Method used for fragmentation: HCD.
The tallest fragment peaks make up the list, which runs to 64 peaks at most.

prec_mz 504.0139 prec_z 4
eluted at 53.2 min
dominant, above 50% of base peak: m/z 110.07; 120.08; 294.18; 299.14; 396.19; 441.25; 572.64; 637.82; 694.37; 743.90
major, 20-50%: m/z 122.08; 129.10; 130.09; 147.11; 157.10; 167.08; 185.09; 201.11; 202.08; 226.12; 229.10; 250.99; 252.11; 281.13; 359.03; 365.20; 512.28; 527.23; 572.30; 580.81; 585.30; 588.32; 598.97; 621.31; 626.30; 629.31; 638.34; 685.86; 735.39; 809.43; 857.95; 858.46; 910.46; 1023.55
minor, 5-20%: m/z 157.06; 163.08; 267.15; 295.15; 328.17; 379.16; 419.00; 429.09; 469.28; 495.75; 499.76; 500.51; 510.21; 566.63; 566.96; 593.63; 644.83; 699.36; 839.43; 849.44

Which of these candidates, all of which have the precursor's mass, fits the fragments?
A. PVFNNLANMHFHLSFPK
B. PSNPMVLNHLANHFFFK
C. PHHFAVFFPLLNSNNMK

Candidate B. Compare the matched b and y ions: 3 for A, 22 for B and 2 for C.

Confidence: secure, 99%
Labelled peaks: {"110.07": "Imm-H", "120.08": "Imm-F", "694.37": "y11(2+)", "396.19": "b4", "572.64": "y14(3+)+i", "743.90": "y12(2+)", "299.14": "b3", "294.18": "y2", "637.82": "y10(2+)", "441.25": "y3", "910.46": "y7", "572.30": "y14(3+)", "858.46": "y14(2+)+i", "527.23": "b5", "157.10": "a2", "129.10": "y1-H2O", "735.39": "y12-NH3(2+)", "185.09": "b2", "588.32": "y4", "809.43": "y13(2+)", "281.13": "b3-H2O", "147.11": "y1", "1023.55": "y8", "857.95": "y14(2+)", "580.81": "y9(2+)", "229.10": "PM internal", "201.11": "PM-CO internal", "202.08": "SN internal", "130.09": "y1-NH3", "252.11": "NH internal", "365.20": "LNH internal", "167.08": "b2-H2O", "626.30": "b6", "685.86": "y11-NH3(2+)", "629.31": "y10-NH3(2+)", "512.28": "y8(2+)", "644.83": "b12(2+)", "849.44": "y14-NH3(2+)", "839.43": "y6", "328.17": "PMV internal", "495.75": "b9(2+)", "379.16": "b4-NH3", "499.76": "precursor-NH3(4+)", "510.21": "b5-NH3"}